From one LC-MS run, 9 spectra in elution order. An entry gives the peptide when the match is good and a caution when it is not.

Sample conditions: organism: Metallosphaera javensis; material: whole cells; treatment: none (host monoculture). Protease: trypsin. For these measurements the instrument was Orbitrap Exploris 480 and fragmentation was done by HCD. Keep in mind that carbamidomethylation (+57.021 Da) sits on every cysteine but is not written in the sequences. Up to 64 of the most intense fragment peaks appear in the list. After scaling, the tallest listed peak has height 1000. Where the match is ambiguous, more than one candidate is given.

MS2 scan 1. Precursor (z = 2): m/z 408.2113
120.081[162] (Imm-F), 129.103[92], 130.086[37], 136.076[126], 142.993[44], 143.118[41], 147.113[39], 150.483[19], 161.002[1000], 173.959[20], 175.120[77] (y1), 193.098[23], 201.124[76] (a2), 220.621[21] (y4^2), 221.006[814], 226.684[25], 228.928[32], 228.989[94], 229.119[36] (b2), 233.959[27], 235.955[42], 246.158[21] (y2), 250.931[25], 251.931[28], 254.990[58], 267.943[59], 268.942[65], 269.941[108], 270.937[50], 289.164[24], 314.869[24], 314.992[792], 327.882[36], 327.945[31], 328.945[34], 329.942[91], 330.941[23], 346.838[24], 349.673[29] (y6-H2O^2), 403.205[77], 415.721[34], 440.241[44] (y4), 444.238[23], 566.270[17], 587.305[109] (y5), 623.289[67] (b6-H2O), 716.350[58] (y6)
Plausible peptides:
  VEFGHAR, 0.90
Bond coverage: 5 of 6

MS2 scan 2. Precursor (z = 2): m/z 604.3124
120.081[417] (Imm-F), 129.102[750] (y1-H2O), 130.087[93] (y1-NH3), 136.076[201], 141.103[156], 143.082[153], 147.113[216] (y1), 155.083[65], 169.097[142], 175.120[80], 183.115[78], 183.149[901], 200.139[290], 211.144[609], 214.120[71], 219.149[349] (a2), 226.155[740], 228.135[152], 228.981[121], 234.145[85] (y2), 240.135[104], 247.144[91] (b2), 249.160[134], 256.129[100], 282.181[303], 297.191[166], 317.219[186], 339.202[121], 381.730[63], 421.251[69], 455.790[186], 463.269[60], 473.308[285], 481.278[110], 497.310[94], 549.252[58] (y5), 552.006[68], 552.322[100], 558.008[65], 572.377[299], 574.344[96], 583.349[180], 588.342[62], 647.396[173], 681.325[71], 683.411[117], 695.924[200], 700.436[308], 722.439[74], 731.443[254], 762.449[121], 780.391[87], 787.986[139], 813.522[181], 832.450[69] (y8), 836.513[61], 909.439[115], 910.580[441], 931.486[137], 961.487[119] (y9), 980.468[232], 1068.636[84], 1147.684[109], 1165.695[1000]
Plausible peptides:
  FVEGLIEADSK, 0.90
Bond coverage: 5 of 10

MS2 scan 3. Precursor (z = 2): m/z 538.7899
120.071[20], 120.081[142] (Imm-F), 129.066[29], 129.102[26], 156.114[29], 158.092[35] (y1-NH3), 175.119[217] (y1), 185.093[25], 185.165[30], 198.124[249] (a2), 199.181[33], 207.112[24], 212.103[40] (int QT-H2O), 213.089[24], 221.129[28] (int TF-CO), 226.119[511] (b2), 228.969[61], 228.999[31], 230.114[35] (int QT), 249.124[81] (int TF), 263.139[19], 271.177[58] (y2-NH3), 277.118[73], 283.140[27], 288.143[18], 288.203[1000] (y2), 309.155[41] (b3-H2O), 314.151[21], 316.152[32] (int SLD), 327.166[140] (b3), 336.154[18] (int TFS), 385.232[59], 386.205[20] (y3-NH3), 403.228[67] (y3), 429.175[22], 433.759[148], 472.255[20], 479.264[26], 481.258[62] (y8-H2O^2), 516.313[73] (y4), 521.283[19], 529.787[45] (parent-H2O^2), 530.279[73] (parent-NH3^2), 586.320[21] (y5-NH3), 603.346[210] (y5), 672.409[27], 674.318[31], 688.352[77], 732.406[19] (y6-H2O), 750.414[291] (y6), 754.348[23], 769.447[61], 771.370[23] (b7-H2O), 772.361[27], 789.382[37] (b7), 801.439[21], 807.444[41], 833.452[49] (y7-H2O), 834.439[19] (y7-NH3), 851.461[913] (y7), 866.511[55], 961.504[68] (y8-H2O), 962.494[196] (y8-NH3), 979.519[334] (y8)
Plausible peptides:
  PQTFSLDLR, 0.99
Bond coverage: 8 of 8

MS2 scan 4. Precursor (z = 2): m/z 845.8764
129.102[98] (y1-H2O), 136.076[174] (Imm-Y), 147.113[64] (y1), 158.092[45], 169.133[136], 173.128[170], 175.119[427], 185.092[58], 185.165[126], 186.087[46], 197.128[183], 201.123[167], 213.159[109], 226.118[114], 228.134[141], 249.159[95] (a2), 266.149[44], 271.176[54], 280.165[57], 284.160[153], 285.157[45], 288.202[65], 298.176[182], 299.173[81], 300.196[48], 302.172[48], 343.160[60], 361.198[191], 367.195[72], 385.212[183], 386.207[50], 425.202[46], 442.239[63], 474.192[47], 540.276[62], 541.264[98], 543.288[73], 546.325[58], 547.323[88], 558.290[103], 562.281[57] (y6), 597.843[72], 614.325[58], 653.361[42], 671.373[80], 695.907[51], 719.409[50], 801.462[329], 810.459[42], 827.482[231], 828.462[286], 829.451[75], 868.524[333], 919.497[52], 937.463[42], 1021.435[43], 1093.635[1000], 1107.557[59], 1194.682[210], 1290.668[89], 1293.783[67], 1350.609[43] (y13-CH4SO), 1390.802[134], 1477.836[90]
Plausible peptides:
  IYSELM(ox)NMMSSGPSK, 0.35
  IYSELMNM(ox)MSSGPSK, 0.15
  IYSELMNMM(ox)SSGPSK, 0.10
  none of these, 0.40
Probably mixed in: VISPVTPQPLAIEAVR, 2+, precursor 845.50. Ions: y1 175.119, b2 213.159, y8 868.524, y10 1093.635, y11 1194.682, y13 1390.802, y14 1477.836

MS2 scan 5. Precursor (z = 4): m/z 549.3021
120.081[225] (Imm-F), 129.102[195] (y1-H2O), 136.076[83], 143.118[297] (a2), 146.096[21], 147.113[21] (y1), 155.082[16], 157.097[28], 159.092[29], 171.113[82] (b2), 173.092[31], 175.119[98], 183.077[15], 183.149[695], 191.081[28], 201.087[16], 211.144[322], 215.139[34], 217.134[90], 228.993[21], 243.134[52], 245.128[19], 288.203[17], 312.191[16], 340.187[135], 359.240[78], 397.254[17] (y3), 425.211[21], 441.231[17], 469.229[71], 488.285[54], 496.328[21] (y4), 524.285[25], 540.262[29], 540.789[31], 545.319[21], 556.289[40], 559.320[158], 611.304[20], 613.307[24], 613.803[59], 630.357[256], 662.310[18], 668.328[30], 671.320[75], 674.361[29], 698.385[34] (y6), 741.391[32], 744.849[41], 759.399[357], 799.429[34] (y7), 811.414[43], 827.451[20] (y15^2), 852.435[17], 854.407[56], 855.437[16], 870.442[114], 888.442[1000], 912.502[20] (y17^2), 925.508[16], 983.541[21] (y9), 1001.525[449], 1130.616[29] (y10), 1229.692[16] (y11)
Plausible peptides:
  GIEAGLSSIHVFIATSDVHLK, 0.90
Bond coverage: 11 of 20

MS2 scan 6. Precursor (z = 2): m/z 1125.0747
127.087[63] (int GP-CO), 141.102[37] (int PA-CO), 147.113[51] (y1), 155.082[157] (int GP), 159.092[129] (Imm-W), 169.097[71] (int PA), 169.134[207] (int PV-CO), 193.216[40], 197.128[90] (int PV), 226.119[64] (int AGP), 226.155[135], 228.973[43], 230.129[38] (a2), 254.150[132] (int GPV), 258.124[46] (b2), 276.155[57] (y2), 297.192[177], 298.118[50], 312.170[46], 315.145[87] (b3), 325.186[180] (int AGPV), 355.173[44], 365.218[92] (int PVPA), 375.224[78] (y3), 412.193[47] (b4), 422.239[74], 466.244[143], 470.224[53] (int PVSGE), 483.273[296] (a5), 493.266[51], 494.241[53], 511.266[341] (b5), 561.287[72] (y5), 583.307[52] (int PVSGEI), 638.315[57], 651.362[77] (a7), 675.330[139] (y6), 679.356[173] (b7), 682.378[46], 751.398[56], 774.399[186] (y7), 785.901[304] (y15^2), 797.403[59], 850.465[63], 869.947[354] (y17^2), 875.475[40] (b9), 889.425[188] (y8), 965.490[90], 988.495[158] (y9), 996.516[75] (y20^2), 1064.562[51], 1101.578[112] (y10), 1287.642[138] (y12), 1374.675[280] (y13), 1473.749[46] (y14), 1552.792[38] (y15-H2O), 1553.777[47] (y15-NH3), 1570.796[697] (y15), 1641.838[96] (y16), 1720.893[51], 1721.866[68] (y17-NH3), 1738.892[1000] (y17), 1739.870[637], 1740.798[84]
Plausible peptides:
  WAGPVPAPVSGEIVDVNGEVEK, 0.99
Bond coverage: 18 of 21

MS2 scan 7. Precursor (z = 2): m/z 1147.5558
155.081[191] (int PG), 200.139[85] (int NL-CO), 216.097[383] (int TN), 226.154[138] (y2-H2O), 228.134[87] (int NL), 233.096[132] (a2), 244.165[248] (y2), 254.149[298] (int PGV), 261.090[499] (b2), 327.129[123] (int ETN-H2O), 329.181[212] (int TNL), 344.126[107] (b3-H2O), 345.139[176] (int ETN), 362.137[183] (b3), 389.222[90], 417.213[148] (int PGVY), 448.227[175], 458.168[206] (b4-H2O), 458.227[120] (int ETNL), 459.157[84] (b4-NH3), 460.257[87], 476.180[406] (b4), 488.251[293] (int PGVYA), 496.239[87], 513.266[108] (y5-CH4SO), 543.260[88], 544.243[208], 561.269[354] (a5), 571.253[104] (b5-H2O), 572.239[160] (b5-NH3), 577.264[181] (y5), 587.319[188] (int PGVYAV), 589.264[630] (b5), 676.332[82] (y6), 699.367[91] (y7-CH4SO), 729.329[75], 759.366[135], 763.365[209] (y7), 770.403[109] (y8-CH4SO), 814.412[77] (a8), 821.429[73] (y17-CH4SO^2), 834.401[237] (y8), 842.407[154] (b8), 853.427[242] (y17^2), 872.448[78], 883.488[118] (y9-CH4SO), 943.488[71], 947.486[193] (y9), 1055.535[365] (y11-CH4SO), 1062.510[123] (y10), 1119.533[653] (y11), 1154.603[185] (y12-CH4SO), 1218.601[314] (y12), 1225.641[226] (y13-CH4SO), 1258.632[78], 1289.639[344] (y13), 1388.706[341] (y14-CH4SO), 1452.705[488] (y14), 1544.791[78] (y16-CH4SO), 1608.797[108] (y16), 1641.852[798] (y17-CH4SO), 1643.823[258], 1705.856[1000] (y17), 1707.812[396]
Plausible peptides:
  METNLPGVYAVGDIASVEGM(ox)PK, 0.99
Bond coverage: 16 of 21

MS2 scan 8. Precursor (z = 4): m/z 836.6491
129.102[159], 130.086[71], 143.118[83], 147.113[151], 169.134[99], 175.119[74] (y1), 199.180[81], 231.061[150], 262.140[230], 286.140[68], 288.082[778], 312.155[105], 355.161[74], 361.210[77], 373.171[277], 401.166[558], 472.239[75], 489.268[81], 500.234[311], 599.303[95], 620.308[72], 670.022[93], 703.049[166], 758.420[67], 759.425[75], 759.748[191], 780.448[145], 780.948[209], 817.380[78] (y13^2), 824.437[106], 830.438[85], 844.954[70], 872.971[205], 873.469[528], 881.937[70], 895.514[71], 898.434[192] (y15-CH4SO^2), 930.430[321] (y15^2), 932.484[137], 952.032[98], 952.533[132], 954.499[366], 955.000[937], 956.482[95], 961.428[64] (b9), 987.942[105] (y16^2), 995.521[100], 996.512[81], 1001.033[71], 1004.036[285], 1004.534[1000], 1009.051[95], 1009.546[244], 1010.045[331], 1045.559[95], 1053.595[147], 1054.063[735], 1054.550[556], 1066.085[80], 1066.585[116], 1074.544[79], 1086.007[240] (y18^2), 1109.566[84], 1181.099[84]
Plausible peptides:
  GDNFIVEGEIVPVDPESGEMRPFQELM(ox)HR, 0.40
  GDNFIVEGEIVPVDPESGEM(ox)RPFQELMHR, 0.20
  none of these, 0.40

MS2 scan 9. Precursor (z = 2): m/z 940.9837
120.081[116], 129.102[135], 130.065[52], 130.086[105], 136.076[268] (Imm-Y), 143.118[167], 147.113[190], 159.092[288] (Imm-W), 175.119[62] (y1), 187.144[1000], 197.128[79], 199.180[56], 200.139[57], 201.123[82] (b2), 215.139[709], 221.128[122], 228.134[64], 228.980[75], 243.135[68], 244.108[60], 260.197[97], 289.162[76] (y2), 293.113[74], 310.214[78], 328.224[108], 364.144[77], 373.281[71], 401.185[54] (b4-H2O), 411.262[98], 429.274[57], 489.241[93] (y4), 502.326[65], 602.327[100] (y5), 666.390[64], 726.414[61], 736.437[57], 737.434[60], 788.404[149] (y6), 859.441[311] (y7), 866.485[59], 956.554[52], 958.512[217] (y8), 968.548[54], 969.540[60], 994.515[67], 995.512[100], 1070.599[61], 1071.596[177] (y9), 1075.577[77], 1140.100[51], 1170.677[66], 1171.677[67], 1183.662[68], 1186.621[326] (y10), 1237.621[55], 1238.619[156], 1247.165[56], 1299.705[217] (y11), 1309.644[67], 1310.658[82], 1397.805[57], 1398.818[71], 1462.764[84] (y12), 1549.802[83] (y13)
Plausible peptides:
  LSMSYIDLVAWLAENR, 0.99
Bond coverage: 13 of 15